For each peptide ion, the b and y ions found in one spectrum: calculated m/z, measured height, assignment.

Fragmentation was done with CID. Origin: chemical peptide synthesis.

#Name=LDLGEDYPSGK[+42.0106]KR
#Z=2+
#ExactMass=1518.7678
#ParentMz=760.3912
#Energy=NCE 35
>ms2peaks
mass_to_charge=342.202 RelativeIntensity=100 ann=b3
mass_to_charge=439.248 RelativeIntensity=800 ann=y7^2
mass_to_charge=473.319 RelativeIntensity=100 ann=y3
mass_to_charge=496.762 RelativeIntensity=1600 ann=y8^2
mass_to_charge=528.266 RelativeIntensity=200 ann=b5
mass_to_charge=530.341 RelativeIntensity=500 ann=y4
mass_to_charge=561.283 RelativeIntensity=200 ann=y9^2
mass_to_charge=589.794 RelativeIntensity=900 ann=y10^2
mass_to_charge=609.288 RelativeIntensity=9999 ann=b11^2
mass_to_charge=617.373 RelativeIntensity=400 ann=y5
mass_to_charge=643.293 RelativeIntensity=1000 ann=b6
mass_to_charge=646.336 RelativeIntensity=7299 ann=y11^2
mass_to_charge=703.849 RelativeIntensity=500 ann=y12^2
mass_to_charge=714.426 RelativeIntensity=4299 ann=y6
mass_to_charge=806.357 RelativeIntensity=300 ann=b7
mass_to_charge=877.489 RelativeIntensity=4499 ann=y7
mass_to_charge=992.516 RelativeIntensity=1300 ann=y8
mass_to_charge=1121.559 RelativeIntensity=200 ann=y9
mass_to_charge=1178.580 RelativeIntensity=400 ann=y10
mass_to_charge=1217.568 RelativeIntensity=200 ann=b11
mass_to_charge=1345.663 RelativeIntensity=200 ann=b12

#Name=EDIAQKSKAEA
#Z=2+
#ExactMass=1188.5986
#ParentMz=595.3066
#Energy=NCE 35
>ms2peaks
mass_to_charge=219.098 RelativeIntensity=323 ann=y2
mass_to_charge=245.077 RelativeIntensity=1612 ann=b2
mass_to_charge=290.135 RelativeIntensity=645 ann=y3
mass_to_charge=358.161 RelativeIntensity=1290 ann=b3
mass_to_charge=381.211 RelativeIntensity=323 ann=y7^2
mass_to_charge=416.730 RelativeIntensity=2258 ann=y8^2
mass_to_charge=418.230 RelativeIntensity=968 ann=y4
mass_to_charge=429.198 RelativeIntensity=968 ann=b4
mass_to_charge=473.272 RelativeIntensity=9999 ann=y9^2
mass_to_charge=486.261 RelativeIntensity=2258 ann=b9^2
mass_to_charge=505.262 RelativeIntensity=2903 ann=y5
mass_to_charge=530.785 RelativeIntensity=2580 ann=y10^2
mass_to_charge=550.783 RelativeIntensity=7094 ann=b10^2
mass_to_charge=557.257 RelativeIntensity=2258 ann=b5
mass_to_charge=633.357 RelativeIntensity=3872 ann=y6
mass_to_charge=685.352 RelativeIntensity=323 ann=b6
mass_to_charge=761.415 RelativeIntensity=2580 ann=y7
mass_to_charge=772.384 RelativeIntensity=1290 ann=b7
mass_to_charge=832.452 RelativeIntensity=5161 ann=y8
mass_to_charge=900.479 RelativeIntensity=2258 ann=b8
mass_to_charge=945.536 RelativeIntensity=968 ann=y9
mass_to_charge=971.516 RelativeIntensity=1612 ann=b9

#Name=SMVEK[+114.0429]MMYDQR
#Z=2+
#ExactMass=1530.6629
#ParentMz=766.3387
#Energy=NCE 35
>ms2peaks
mass_to_charge=219.080 RelativeIntensity=100 ann=b2
mass_to_charge=303.178 RelativeIntensity=9999 ann=y2
mass_to_charge=318.148 RelativeIntensity=700 ann=b3
mass_to_charge=356.658 RelativeIntensity=100 ann=y5^2
mass_to_charge=418.204 RelativeIntensity=4199 ann=y3
mass_to_charge=447.191 RelativeIntensity=900 ann=b4
mass_to_charge=543.247 RelativeIntensity=1999 ann=y7^2
mass_to_charge=581.268 RelativeIntensity=9101 ann=y4
mass_to_charge=607.768 RelativeIntensity=2199 ann=y8^2
mass_to_charge=657.302 RelativeIntensity=9999 ann=y9^2
mass_to_charge=679.283 RelativeIntensity=100 ann=b10^2
mass_to_charge=689.329 RelativeIntensity=3999 ann=b5
mass_to_charge=712.308 RelativeIntensity=8700 ann=y5
mass_to_charge=722.823 RelativeIntensity=900 ann=y10^2
mass_to_charge=820.369 RelativeIntensity=3200 ann=b6
mass_to_charge=843.349 RelativeIntensity=9799 ann=y6
mass_to_charge=951.410 RelativeIntensity=5297 ann=b7
mass_to_charge=1085.487 RelativeIntensity=3999 ann=y7
mass_to_charge=1114.473 RelativeIntensity=4899 ann=b8
mass_to_charge=1214.529 RelativeIntensity=2500 ann=y8
mass_to_charge=1229.500 RelativeIntensity=6498 ann=b9
mass_to_charge=1313.598 RelativeIntensity=900 ann=y9
mass_to_charge=1357.558 RelativeIntensity=1400 ann=b10

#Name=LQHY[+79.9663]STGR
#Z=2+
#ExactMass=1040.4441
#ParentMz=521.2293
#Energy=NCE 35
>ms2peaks
mass_to_charge=232.140 RelativeIntensity=100 ann=y2
mass_to_charge=242.150 RelativeIntensity=700 ann=b2
mass_to_charge=333.188 RelativeIntensity=200 ann=y3
mass_to_charge=379.209 RelativeIntensity=600 ann=b3
mass_to_charge=400.658 RelativeIntensity=9999 ann=y6^2
mass_to_charge=420.220 RelativeIntensity=700 ann=y4
mass_to_charge=464.687 RelativeIntensity=300 ann=y7^2
mass_to_charge=622.238 RelativeIntensity=400 ann=b4
mass_to_charge=663.250 RelativeIntensity=1899 ann=y5
mass_to_charge=709.271 RelativeIntensity=200 ann=b5
mass_to_charge=800.309 RelativeIntensity=4699 ann=y6
mass_to_charge=810.318 RelativeIntensity=100 ann=b6
mass_to_charge=867.340 RelativeIntensity=100 ann=b7

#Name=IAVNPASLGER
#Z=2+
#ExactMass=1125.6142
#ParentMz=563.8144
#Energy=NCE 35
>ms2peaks
mass_to_charge=175.119 RelativeIntensity=100 ann=y1
mass_to_charge=185.128 RelativeIntensity=1200 ann=b2
mass_to_charge=284.197 RelativeIntensity=900 ann=b3
mass_to_charge=304.162 RelativeIntensity=100 ann=y2
mass_to_charge=361.183 RelativeIntensity=1300 ann=y3
mass_to_charge=365.198 RelativeIntensity=1300 ann=y7^2
mass_to_charge=398.240 RelativeIntensity=2300 ann=b4
mass_to_charge=422.220 RelativeIntensity=800 ann=y8^2
mass_to_charge=471.754 RelativeIntensity=2300 ann=y9^2
mass_to_charge=474.267 RelativeIntensity=700 ann=y4
mass_to_charge=495.293 RelativeIntensity=100 ann=b5
mass_to_charge=507.272 RelativeIntensity=300 ann=y10^2
mass_to_charge=632.336 RelativeIntensity=500 ann=y6
mass_to_charge=653.362 RelativeIntensity=100 ann=b7
mass_to_charge=729.389 RelativeIntensity=9999 ann=y7
mass_to_charge=766.446 RelativeIntensity=400 ann=b8
mass_to_charge=843.432 RelativeIntensity=4599 ann=y8
mass_to_charge=942.500 RelativeIntensity=1999 ann=y9
mass_to_charge=952.510 RelativeIntensity=100 ann=b10
mass_to_charge=1013.537 RelativeIntensity=300 ann=y10

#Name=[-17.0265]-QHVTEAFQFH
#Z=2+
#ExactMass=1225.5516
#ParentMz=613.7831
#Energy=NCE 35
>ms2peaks
mass_to_charge=249.098 RelativeIntensity=4699 ann=b2
mass_to_charge=303.145 RelativeIntensity=1000 ann=y2
mass_to_charge=348.167 RelativeIntensity=3999 ann=b3
mass_to_charge=431.204 RelativeIntensity=2500 ann=y3
mass_to_charge=449.214 RelativeIntensity=2199 ann=b4
mass_to_charge=578.257 RelativeIntensity=7797 ann=b5
mass_to_charge=649.309 RelativeIntensity=9999 ann=y5
mass_to_charge=778.352 RelativeIntensity=3798 ann=y6
mass_to_charge=796.362 RelativeIntensity=1700 ann=b7
mass_to_charge=879.400 RelativeIntensity=8900 ann=y7
mass_to_charge=924.421 RelativeIntensity=1400 ann=b8
mass_to_charge=978.468 RelativeIntensity=2600 ann=y8
mass_to_charge=1071.489 RelativeIntensity=1400 ann=b9

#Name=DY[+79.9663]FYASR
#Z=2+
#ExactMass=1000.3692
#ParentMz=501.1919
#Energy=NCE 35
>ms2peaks
mass_to_charge=175.119 RelativeIntensity=500 ann=y1
mass_to_charge=262.151 RelativeIntensity=3100 ann=y2
mass_to_charge=333.188 RelativeIntensity=6699 ann=y3
mass_to_charge=359.064 RelativeIntensity=8598 ann=b2
mass_to_charge=443.678 RelativeIntensity=200 ann=y6^2
mass_to_charge=496.251 RelativeIntensity=3501 ann=y4
mass_to_charge=506.132 RelativeIntensity=1200 ann=b3
mass_to_charge=643.320 RelativeIntensity=9999 ann=y5
mass_to_charge=669.196 RelativeIntensity=1800 ann=b4
mass_to_charge=740.233 RelativeIntensity=1300 ann=b5
mass_to_charge=827.265 RelativeIntensity=200 ann=b6

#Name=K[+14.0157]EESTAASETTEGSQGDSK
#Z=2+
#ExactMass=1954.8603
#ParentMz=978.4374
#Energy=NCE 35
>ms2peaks
mass_to_charge=349.172 RelativeIntensity=200 ann=y3
mass_to_charge=401.203 RelativeIntensity=1300 ann=b3
mass_to_charge=406.193 RelativeIntensity=1100 ann=y4
mass_to_charge=454.701 RelativeIntensity=100 ann=y9^2
mass_to_charge=488.235 RelativeIntensity=400 ann=b4
mass_to_charge=534.252 RelativeIntensity=600 ann=y5
mass_to_charge=589.283 RelativeIntensity=1000 ann=b5
mass_to_charge=613.263 RelativeIntensity=100 ann=y12^2
mass_to_charge=621.284 RelativeIntensity=700 ann=y6
mass_to_charge=639.788 RelativeIntensity=200 ann=b12^2
mass_to_charge=660.320 RelativeIntensity=2900 ann=b6
mass_to_charge=668.299 RelativeIntensity=200 ann=b13^2
mass_to_charge=678.305 RelativeIntensity=6498 ann=y7
mass_to_charge=711.815 RelativeIntensity=100 ann=b14^2
mass_to_charge=731.357 RelativeIntensity=3999 ann=b7
mass_to_charge=775.844 RelativeIntensity=300 ann=b15^2
mass_to_charge=807.348 RelativeIntensity=2099 ann=y8
mass_to_charge=818.389 RelativeIntensity=1899 ann=b8
mass_to_charge=842.861 RelativeIntensity=200 ann=y17^2
mass_to_charge=861.869 RelativeIntensity=1000 ann=b17^2
mass_to_charge=905.385 RelativeIntensity=100 ann=b18^2
mass_to_charge=907.382 RelativeIntensity=400 ann=y18^2
mass_to_charge=908.396 RelativeIntensity=2199 ann=y9
mass_to_charge=947.432 RelativeIntensity=4899 ann=b9
mass_to_charge=1009.443 RelativeIntensity=3798 ann=y10
mass_to_charge=1048.479 RelativeIntensity=1800 ann=b10
mass_to_charge=1138.486 RelativeIntensity=1899 ann=y11
mass_to_charge=1149.527 RelativeIntensity=1200 ann=b11
mass_to_charge=1225.518 RelativeIntensity=6098 ann=y12
mass_to_charge=1278.570 RelativeIntensity=6201 ann=b12
mass_to_charge=1296.555 RelativeIntensity=4399 ann=y13
mass_to_charge=1335.591 RelativeIntensity=900 ann=b13
mass_to_charge=1367.592 RelativeIntensity=3798 ann=y14
mass_to_charge=1422.623 RelativeIntensity=1300 ann=b14
mass_to_charge=1468.640 RelativeIntensity=1300 ann=y15
mass_to_charge=1550.682 RelativeIntensity=2099 ann=b15
mass_to_charge=1555.672 RelativeIntensity=2099 ann=y16
mass_to_charge=1607.703 RelativeIntensity=300 ann=b16
mass_to_charge=1684.714 RelativeIntensity=1300 ann=y17
mass_to_charge=1722.730 RelativeIntensity=9999 ann=b17
mass_to_charge=1809.762 RelativeIntensity=700 ann=b18
mass_to_charge=1813.757 RelativeIntensity=400 ann=y18

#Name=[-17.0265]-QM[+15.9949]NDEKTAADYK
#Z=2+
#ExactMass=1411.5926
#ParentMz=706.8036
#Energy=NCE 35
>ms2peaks
mass_to_charge=259.075 RelativeIntensity=400 ann=b2
mass_to_charge=310.176 RelativeIntensity=7997 ann=y2
mass_to_charge=373.118 RelativeIntensity=600 ann=b3
mass_to_charge=425.203 RelativeIntensity=900 ann=y3
mass_to_charge=463.235 RelativeIntensity=700 ann=y8^2
mass_to_charge=488.145 RelativeIntensity=1999 ann=b4
mass_to_charge=496.240 RelativeIntensity=800 ann=y4
mass_to_charge=567.277 RelativeIntensity=1400 ann=y5
mass_to_charge=577.770 RelativeIntensity=600 ann=y10^2
mass_to_charge=617.187 RelativeIntensity=700 ann=b5
mass_to_charge=651.288 RelativeIntensity=200 ann=y11^2
mass_to_charge=668.325 RelativeIntensity=2800 ann=y6
mass_to_charge=796.420 RelativeIntensity=2099 ann=y7
mass_to_charge=846.330 RelativeIntensity=600 ann=b7
mass_to_charge=917.367 RelativeIntensity=400 ann=b8
mass_to_charge=925.463 RelativeIntensity=3200 ann=y8
mass_to_charge=988.404 RelativeIntensity=300 ann=b9
mass_to_charge=1040.490 RelativeIntensity=1500 ann=y9
mass_to_charge=1103.431 RelativeIntensity=9999 ann=b10
mass_to_charge=1154.532 RelativeIntensity=100 ann=y10
mass_to_charge=1266.494 RelativeIntensity=400 ann=b11

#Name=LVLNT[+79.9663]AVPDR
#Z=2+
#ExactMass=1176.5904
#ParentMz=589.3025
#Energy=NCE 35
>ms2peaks
mass_to_charge=175.119 RelativeIntensity=300 ann=y1
mass_to_charge=213.160 RelativeIntensity=500 ann=b2
mass_to_charge=279.156 RelativeIntensity=100 ann=y5^2
mass_to_charge=290.146 RelativeIntensity=300 ann=y2
mass_to_charge=326.244 RelativeIntensity=300 ann=b3
mass_to_charge=387.199 RelativeIntensity=9999 ann=y3
mass_to_charge=440.287 RelativeIntensity=400 ann=b4
mass_to_charge=483.226 RelativeIntensity=3798 ann=y8^2
mass_to_charge=486.267 RelativeIntensity=1700 ann=y4
mass_to_charge=532.760 RelativeIntensity=800 ann=y9^2
mass_to_charge=557.304 RelativeIntensity=1300 ann=y5
mass_to_charge=692.338 RelativeIntensity=400 ann=b6
mass_to_charge=738.318 RelativeIntensity=400 ann=y6
mass_to_charge=791.406 RelativeIntensity=2199 ann=b7
mass_to_charge=852.361 RelativeIntensity=700 ann=y7
mass_to_charge=965.445 RelativeIntensity=1100 ann=y8
mass_to_charge=1003.486 RelativeIntensity=200 ann=b9
mass_to_charge=1064.514 RelativeIntensity=100 ann=y9

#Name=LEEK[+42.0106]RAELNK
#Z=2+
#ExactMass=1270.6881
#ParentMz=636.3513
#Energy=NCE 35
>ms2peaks
mass_to_charge=243.134 RelativeIntensity=1300 ann=b2
mass_to_charge=261.156 RelativeIntensity=2199 ann=y2
mass_to_charge=365.714 RelativeIntensity=200 ann=y6^2
mass_to_charge=372.177 RelativeIntensity=200 ann=b3
mass_to_charge=374.240 RelativeIntensity=3401 ann=y3
mass_to_charge=449.735 RelativeIntensity=600 ann=b7^2
mass_to_charge=450.767 RelativeIntensity=2700 ann=y7^2
mass_to_charge=503.282 RelativeIntensity=700 ann=y4
mass_to_charge=506.277 RelativeIntensity=2500 ann=b8^2
mass_to_charge=515.288 RelativeIntensity=5898 ann=y8^2
mass_to_charge=542.282 RelativeIntensity=500 ann=b4
mass_to_charge=563.299 RelativeIntensity=1000 ann=b9^2
mass_to_charge=574.320 RelativeIntensity=1100 ann=y5
mass_to_charge=579.809 RelativeIntensity=2500 ann=y9^2
mass_to_charge=698.383 RelativeIntensity=1000 ann=b5
mass_to_charge=730.421 RelativeIntensity=800 ann=y6
mass_to_charge=769.420 RelativeIntensity=2400 ann=b6
mass_to_charge=898.463 RelativeIntensity=9999 ann=b7
mass_to_charge=900.526 RelativeIntensity=1800 ann=y7
mass_to_charge=1011.547 RelativeIntensity=9999 ann=b8
mass_to_charge=1029.569 RelativeIntensity=2300 ann=y8
mass_to_charge=1125.590 RelativeIntensity=7402 ann=b9
mass_to_charge=1158.611 RelativeIntensity=400 ann=y9

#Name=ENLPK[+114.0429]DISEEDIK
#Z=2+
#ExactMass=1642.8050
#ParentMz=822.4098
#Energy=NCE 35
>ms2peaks
mass_to_charge=260.197 RelativeIntensity=400 ann=y2
mass_to_charge=357.177 RelativeIntensity=100 ann=b3
mass_to_charge=375.224 RelativeIntensity=200 ann=y3
mass_to_charge=504.266 RelativeIntensity=300 ann=y4
mass_to_charge=633.309 RelativeIntensity=200 ann=y5
mass_to_charge=635.302 RelativeIntensity=300 ann=b10^2
mass_to_charge=644.325 RelativeIntensity=9999 ann=y10^2
mass_to_charge=700.867 RelativeIntensity=1999 ann=y11^2
mass_to_charge=720.341 RelativeIntensity=1200 ann=y6
mass_to_charge=757.888 RelativeIntensity=200 ann=y12^2
mass_to_charge=833.425 RelativeIntensity=500 ann=y7
mass_to_charge=924.479 RelativeIntensity=200 ann=b7
mass_to_charge=948.452 RelativeIntensity=1200 ann=y8
mass_to_charge=1190.590 RelativeIntensity=200 ann=y9
mass_to_charge=1269.596 RelativeIntensity=100 ann=b10
mass_to_charge=1287.643 RelativeIntensity=1400 ann=y10
mass_to_charge=1384.623 RelativeIntensity=300 ann=b11

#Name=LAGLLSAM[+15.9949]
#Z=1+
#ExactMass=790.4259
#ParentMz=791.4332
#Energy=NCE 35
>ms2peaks
mass_to_charge=237.090 RelativeIntensity=400 ann=y2
mass_to_charge=242.150 RelativeIntensity=400 ann=b3
mass_to_charge=324.122 RelativeIntensity=1600 ann=y3
mass_to_charge=355.234 RelativeIntensity=2199 ann=b4
mass_to_charge=437.206 RelativeIntensity=2700 ann=y4
mass_to_charge=468.318 RelativeIntensity=4299 ann=b5
mass_to_charge=550.291 RelativeIntensity=700 ann=y5
mass_to_charge=555.350 RelativeIntensity=1700 ann=b6
mass_to_charge=607.312 RelativeIntensity=9999 ann=y6
mass_to_charge=626.387 RelativeIntensity=5898 ann=b7
mass_to_charge=678.349 RelativeIntensity=400 ann=y7

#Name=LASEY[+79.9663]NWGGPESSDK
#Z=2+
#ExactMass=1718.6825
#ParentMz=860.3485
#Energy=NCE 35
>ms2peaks
mass_to_charge=262.140 RelativeIntensity=100 ann=y2
mass_to_charge=272.160 RelativeIntensity=100 ann=b3
mass_to_charge=349.172 RelativeIntensity=700 ann=y3
mass_to_charge=401.203 RelativeIntensity=200 ann=b4
mass_to_charge=436.204 RelativeIntensity=1600 ann=y4
mass_to_charge=644.233 RelativeIntensity=1000 ann=b5
mass_to_charge=660.251 RelativeIntensity=500 ann=y11^2
mass_to_charge=662.299 RelativeIntensity=2500 ann=y6
mass_to_charge=719.321 RelativeIntensity=4799 ann=y7
mass_to_charge=724.772 RelativeIntensity=500 ann=y12^2
mass_to_charge=758.276 RelativeIntensity=1600 ann=b6
mass_to_charge=768.288 RelativeIntensity=8798 ann=y13^2
mass_to_charge=776.342 RelativeIntensity=9999 ann=y8
mass_to_charge=803.807 RelativeIntensity=900 ann=y14^2
mass_to_charge=944.355 RelativeIntensity=2500 ann=b7
mass_to_charge=962.421 RelativeIntensity=3200 ann=y9
mass_to_charge=1001.376 RelativeIntensity=1100 ann=b8
mass_to_charge=1058.398 RelativeIntensity=800 ann=b9
mass_to_charge=1076.464 RelativeIntensity=2400 ann=y10
mass_to_charge=1284.493 RelativeIntensity=1300 ann=b11
mass_to_charge=1319.494 RelativeIntensity=1700 ann=y11
mass_to_charge=1371.525 RelativeIntensity=400 ann=b12
mass_to_charge=1448.537 RelativeIntensity=400 ann=y12
mass_to_charge=1458.557 RelativeIntensity=200 ann=b13
mass_to_charge=1535.569 RelativeIntensity=400 ann=y13
mass_to_charge=1573.584 RelativeIntensity=500 ann=b14